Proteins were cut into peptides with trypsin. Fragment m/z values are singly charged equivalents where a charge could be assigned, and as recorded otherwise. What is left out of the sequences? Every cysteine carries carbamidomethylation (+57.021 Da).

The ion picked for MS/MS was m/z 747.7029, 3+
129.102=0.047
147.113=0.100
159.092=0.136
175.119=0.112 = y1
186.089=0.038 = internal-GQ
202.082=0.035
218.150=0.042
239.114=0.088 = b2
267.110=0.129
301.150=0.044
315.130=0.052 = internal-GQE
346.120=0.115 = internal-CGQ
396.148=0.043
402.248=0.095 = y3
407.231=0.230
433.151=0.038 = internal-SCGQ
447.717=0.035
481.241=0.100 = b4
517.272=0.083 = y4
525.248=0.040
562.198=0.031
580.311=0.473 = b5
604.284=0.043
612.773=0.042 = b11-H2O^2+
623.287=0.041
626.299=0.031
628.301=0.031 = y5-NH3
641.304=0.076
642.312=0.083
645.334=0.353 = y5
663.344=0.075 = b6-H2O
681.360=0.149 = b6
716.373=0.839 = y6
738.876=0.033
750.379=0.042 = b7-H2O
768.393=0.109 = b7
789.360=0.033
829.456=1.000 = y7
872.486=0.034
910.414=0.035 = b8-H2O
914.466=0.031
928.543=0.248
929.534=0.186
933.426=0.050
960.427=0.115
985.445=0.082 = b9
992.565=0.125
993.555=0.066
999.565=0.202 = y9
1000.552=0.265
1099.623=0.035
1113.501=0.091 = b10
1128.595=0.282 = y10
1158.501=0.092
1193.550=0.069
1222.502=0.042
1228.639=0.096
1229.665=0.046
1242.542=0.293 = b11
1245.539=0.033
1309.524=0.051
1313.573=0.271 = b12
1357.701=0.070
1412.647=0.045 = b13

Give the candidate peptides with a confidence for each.
1) HTELVTSCGQEAVLAQDQVR: 0.99

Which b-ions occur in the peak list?
b2, b4, b5, b6, b7, b9, b10, b11, b12 and b13.

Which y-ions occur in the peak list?
y1, y3, y4, y5, y6, y7, y9 and y10.

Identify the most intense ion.
The peak at m/z 829.456 belongs to y7, i.e. the last 7 residues (LAQDQVR), charge 1+.

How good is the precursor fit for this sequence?
Theoretical m/z = 747.7025, thus error = +0.6 ppm.